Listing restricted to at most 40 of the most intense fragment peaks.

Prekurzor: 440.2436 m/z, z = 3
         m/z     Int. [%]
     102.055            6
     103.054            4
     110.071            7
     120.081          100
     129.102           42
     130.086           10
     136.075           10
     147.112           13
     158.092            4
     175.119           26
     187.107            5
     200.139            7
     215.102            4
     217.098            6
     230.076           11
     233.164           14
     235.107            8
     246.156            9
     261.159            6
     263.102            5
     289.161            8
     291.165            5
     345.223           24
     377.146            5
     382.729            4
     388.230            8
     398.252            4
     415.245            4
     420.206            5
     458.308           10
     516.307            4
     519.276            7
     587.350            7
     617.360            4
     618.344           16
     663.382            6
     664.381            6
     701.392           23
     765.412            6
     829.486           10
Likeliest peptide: FDNLKNEIVAR (99%)
Mods: none
Mass error: +3.7 ppm
Matched intensity: 54%
Bond coverage: 9 of 10
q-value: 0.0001
Neutral mass: 1317.709 Da
What each peak is:
120.081,imm. F
175.119,y1
345.223,y3
701.392,y6
230.076,int DN
829.486,y7
458.308,y4
246.156,y2
235.107,a2
587.350,y5
102.055,imm. E
263.102,b2
377.146,b3
158.092,y1-NH3
415.245,y7 2+

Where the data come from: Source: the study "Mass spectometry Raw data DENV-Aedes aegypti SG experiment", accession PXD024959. Species listed for the study: Aedes aegypti and Dengue virus. The protease used was trypsin.